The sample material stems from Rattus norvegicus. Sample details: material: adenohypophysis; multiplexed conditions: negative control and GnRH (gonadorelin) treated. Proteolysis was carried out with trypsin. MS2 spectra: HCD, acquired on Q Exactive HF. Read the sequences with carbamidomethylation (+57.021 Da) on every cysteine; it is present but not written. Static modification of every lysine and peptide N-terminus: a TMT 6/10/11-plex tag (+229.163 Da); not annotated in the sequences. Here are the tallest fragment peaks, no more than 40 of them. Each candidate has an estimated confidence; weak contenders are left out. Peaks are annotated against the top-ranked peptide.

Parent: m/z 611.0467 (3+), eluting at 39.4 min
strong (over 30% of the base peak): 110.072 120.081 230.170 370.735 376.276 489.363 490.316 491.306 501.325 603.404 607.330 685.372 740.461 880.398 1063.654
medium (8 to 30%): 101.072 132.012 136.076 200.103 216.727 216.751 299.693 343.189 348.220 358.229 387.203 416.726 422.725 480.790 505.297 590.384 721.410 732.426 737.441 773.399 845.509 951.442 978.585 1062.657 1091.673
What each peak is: {"376.276": "y1", "490.316": "y2", "603.404": "y3", "740.461": "y4", "370.735": "y4(2+)", "501.325": "b3", "978.585": "b8", "1091.673": "b9", "110.072": "imm(H)", "230.170": "whole tag"}
Rank 1: VATPPPSVLHLNK (confidence 0.99)
PTMs: only the fixed ones
Molecular formula: C79[13C]8H145N19[15N]2O21
Calculated monoisotopic mass: 1830.1133 Da
Explained intensity: 42%
Backbone bonds with an ion: 6 of 12
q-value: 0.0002
Precursor neutral mass: 1830.118 Da